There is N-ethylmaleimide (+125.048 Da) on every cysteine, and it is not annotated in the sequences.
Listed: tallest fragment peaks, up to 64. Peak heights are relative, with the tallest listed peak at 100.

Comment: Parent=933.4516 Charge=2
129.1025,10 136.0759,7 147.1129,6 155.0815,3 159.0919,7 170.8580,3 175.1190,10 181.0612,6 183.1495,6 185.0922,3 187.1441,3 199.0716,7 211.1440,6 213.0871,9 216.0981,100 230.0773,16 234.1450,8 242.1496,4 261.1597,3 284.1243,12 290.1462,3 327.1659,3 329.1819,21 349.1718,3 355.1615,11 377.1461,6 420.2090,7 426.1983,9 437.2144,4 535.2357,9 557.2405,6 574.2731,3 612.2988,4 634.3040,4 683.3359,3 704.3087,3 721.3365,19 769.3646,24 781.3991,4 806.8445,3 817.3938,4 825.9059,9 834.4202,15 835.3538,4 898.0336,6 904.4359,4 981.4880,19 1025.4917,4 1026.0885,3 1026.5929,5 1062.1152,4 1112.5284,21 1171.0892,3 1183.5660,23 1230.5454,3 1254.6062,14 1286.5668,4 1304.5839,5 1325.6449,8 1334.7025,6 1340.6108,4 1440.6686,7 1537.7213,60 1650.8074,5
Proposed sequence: SQLPDAAAMFLSVDADSK (99%)
Modified residues: none
Chemical formula: C80H128N20O29S
Precursor error: +0.5 ppm
Explained intensity: 78%
Bonds covered: 16 of 17
Peak identities: 216.10 (b2), 1537.72 (y15), 769.36 (y15++), 1183.57 (y11), 1112.53 (y10), 329.18 (b3), 721.34 (y7), 981.49 (y9), 834.42 (y8), 1254.61 (y12), 284.12 (int PDA), 355.16 (int PDAA), 129.10 (y1-H2O), 825.91 (y16++), 535.24 (y5), 213.09 (int PD), 426.20 (int PDAAA), 234.15 (y2), 1325.64 (y13), 420.21 (y4), 1440.67 (y14), 199.07 (b2-NH3), 557.24 (int PDAAAM), 211.14 (int LP), 147.11 (y1), 183.15 (int LP-CO), 1650.81 (y16), 242.15 (int QL), 634.30 (y6), 817.39 (y8-NH3), 612.30 (b6), 261.16 (int FL), 704.31 (y7-NH3), 349.17 (y3), 185.09 (int PD-CO), 683.34 (b7)

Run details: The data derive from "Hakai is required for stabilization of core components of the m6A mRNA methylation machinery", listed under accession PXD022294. The sample under study is from Drosophila melanogaster. The sample: strain: S2R+; material: cells; genotype: control knockdown (lacZ dsRNA). The protease used was trypsin. Spectra were recorded on Q Exactive Plus using HCD fragmentation.